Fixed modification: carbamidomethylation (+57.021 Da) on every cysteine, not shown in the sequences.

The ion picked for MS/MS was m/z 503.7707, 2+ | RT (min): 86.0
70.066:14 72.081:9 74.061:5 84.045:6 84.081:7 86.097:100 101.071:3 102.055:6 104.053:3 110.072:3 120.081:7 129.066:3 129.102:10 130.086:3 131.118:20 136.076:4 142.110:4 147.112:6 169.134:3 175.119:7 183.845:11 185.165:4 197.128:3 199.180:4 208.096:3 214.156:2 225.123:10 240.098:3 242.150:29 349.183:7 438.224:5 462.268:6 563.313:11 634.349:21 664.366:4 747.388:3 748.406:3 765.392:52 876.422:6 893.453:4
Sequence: IQMATLSSR
Est. probability: 0.99
PTMs: none; Calculated monoisotopic mass: 1005.5277 Da; Mass error: -0.9 ppm; Source protein: Ciliary rootlet coiled-coil protein 2 (CROCC2, H7BZ55); Residues: 1387-1395; Precursor neutral mass: 1005.527 Da; Order not shown by the fragments: none
Fragment matches: 86.097 immonium L/I, 765.392 y7, 242.150 b2, 634.349 y6, 563.313 y5, 225.123 b2-NH3, 175.119 y1, 349.183 y3, 462.268 y4, 84.045 immonium Q-NH3, 876.422 y8-NH3, 438.224 y8-H2O++, 74.061 immonium T, 893.453 y8, 101.071 immonium Q, 104.053 immonium M, 747.388 y7-H2O, 214.156 a2

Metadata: The sample was sourced from Homo sapiens. Sample conditions: material: high-grade serous ovarian tumour tissue; clinical group: high-grade serous ovarian cancer. The proteins underwent trypsin digestion. For these spectra the fragmentation method was HCD.